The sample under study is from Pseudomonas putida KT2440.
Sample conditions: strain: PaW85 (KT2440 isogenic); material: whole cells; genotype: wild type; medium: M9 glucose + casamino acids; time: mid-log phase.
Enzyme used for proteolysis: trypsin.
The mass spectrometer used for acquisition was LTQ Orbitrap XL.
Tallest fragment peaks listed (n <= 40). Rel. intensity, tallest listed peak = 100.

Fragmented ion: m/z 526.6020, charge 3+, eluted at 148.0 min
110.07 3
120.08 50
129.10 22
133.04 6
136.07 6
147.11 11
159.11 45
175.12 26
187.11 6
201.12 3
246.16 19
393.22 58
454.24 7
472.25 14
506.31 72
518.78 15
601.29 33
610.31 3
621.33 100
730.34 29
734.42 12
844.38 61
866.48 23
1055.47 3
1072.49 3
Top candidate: ERSVEENLDLFAR (near certain, 99%)
PTMs: none
Formula: C67H108N20O24
Mass error: -0.2 ppm
From protein: Glutamine--tRNA ligase (glnS, Q88IU5)
Observed mass: 1576.784 Da
Order not fixed by the main ion series: E1-V4
Ion assignments:
- 120.08: imm(F)
- 159.11: int(SV-28)
- 175.12: y1
- 187.11: int(SV)
- 246.16: y2
- 393.22: y3
- 454.24: b4-18
- 472.25: b4
- 506.31: y4
- 601.29: b5
- 621.33: y5
- 730.34: b6
- 734.42: y6
- 844.38: b7
- 1055.47: b9-17
- 1072.49: b9